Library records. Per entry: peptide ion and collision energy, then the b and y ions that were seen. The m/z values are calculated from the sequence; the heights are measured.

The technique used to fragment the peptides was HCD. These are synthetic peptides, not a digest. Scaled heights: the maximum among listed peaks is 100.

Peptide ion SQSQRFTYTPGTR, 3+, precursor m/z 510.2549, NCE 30
175.119 3 [y(1)]
215.624 14 [y(4)++]
216.098 15 [b(2)]
266.148 2 [y(5)++]
303.130 1 [b(3)]
333.188 4 [y(3)]
418.206 1 [b(7)++]
430.241 51 [y(4)]
531.289 11 [y(5)]
549.788 3 [y(9)++]
587.290 2 [b(5)]
613.817 7 [y(10)++]
657.333 100 [y(11)++]
694.352 10 [y(6)]
721.363 2 [y(12)++]
734.358 2 [b(6)]
795.400 3 [y(7)]
835.406 6 [b(7)]
942.468 2 [y(8)]
998.469 4 [b(8)]
1099.517 2 [b(9)]

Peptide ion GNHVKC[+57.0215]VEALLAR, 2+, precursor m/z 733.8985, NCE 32
175.119 24 [y(1)]
246.156 3 [y(2)]
309.131 88 [b(3)]
359.240 6 [y(3)]
408.199 37 [b(4)]
472.324 3 [y(4)]
530.303 5 [y(9)++]
536.294 5 [b(5)]
543.361 11 [y(5)]
554.782 2 [b(10)++]
579.837 3 [y(10)++]
648.366 27 [y(11)++]
672.404 11 [y(6)]
696.325 2 [b(6)]
705.388 3 [y(12)++]
771.472 17 [y(7)]
795.393 2 [b(7)]
924.436 4 [b(8)]
931.503 60 [y(8)]
995.473 2 [b(9)]
1059.598 100 [y(9)]
1158.666 30 [y(10)]

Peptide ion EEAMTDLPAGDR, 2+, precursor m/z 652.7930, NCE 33
175.119 17 [y(1)]
259.092 29 [b(2)]
290.146 2 [y(2)]
330.130 29 [b(3)]
347.167 5 [y(3)]
418.204 6 [y(4)]
515.257 100 [y(5)]
628.341 59 [y(6)]
743.368 37 [y(7)]
844.416 63 [y(8)]
975.456 26 [y(9)]
1046.494 28 [y(10)]

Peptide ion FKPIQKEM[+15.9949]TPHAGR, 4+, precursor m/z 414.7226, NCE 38
175.119 16 [y(1)]
220.622 16 [y(4)++]
232.140 19 [y(2)]
269.148 27 [y(5)++]
276.171 8 [b(2)]
303.178 51 [y(3)]
319.672 3 [y(6)++]
393.190 2 [y(7)++]
428.556 2 [y(11)+++]
440.236 30 [y(4)]
457.711 4 [y(8)++]
460.907 4 [y(12)+++]
521.759 18 [y(9)++]
537.289 100 [y(5)]
585.788 4 [y(10)++]
638.337 21 [y(6)]
642.330 4 [y(11)++]
677.353 3 [b(11)++]
785.372 8 [y(7)]
914.415 11 [y(8)]
1042.510 3 [y(9)]

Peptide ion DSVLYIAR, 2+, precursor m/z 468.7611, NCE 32
175.119 17 [y(1)]
203.066 17 [b(2)]
246.156 8 [y(2)]
302.135 13 [b(3)]
359.240 22 [y(3)]
415.219 2 [b(4)]
522.303 88 [y(4)]
635.388 100 [y(5)]
734.456 19 [y(6)]

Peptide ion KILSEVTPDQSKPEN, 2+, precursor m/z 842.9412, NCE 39
133.061 8 [y(1)]
242.186 13 [b(2)]
262.103 13 [y(2)]
355.270 15 [b(3)]
359.156 100 [y(3)]
442.302 6 [b(4)]
487.251 23 [y(4)]
571.345 9 [b(5)]
574.283 9 [y(5)]
670.413 8 [b(6)]
702.342 6 [y(6)]
771.461 13 [b(7)]
914.421 15 [y(8)]
983.541 4 [b(9)]
1015.469 8 [y(9)]

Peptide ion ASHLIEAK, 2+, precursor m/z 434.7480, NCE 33
147.113 67 [y(1)]
159.076 7 [b(2)]
218.150 100 [y(2)]
296.135 74 [b(3)]
347.193 22 [y(3)]
355.713 66 [y(6)++]
399.229 26 [y(7)++]
409.219 52 [b(4)]
460.277 42 [y(4)]
522.303 20 [b(5)]
573.361 63 [y(5)]
651.346 21 [b(6)]
710.420 14 [y(6)]
797.452 5 [y(7)]

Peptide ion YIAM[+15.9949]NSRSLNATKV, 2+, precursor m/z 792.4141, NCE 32
246.181 100 [y(2)]
277.155 66 [b(2)]
347.229 37 [y(3)]
348.192 24 [b(3)]
418.266 17 [y(4)]
495.227 5 [b(4)]
526.763 3 [b(9)++]
532.309 12 [y(5)]
583.785 20 [b(10)++]
618.822 9 [y(11)++]
619.303 22 [b(11)++]
654.340 30 [y(12)++]
669.827 8 [b(12)++]
710.882 25 [y(13)++]
732.425 4 [y(7)]
733.875 6 [b(13)++]
852.403 8 [b(7)]
888.526 4 [y(8)]
939.435 7 [b(8)]
975.558 12 [y(9)]
1052.519 17 [b(9)]
1089.601 15 [y(10)]
1166.562 19 [b(10)]
1236.636 6 [y(11)]
1237.599 35 [b(11)]
1307.674 22 [y(12)]
1338.647 48 [b(12)]

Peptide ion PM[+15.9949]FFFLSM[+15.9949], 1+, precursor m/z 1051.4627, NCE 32
166.053 10 [y(1)]
245.095 100 [b(2)]
253.085 25 [y(2)]
366.169 6 [y(3)]
392.164 78 [b(3)]
513.238 10 [y(4)]
539.232 60 [b(4)]
660.306 5 [y(5)]
686.301 35 [b(5)]
799.385 8 [b(6)]

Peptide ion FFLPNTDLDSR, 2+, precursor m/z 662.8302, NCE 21
262.151 9 [y(2)]
295.144 90 [b(2)]
377.178 1 [y(3)]
408.228 41 [b(3)]
459.220 57 [y(8)++]
490.262 2 [y(4)]
515.762 56 [y(9)++]
589.296 2 [y(10)++]
605.289 2 [y(5)]
706.337 2 [y(6)]
820.380 2 [y(7)]
917.432 100 [y(8)]
1030.516 15 [y(9)]
1063.510 2 [b(9)]

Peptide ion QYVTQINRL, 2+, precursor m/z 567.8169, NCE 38
288.203 6 [y(2)]
292.129 14 [b(2)]
391.198 6 [b(3)]
402.246 30 [y(3)]
492.245 2 [b(4)]
502.270 16 [b(8)++]
515.330 41 [y(4)]
643.389 35 [y(5)]
744.436 100 [y(6)]
843.505 76 [y(7)]
1006.568 12 [y(8)]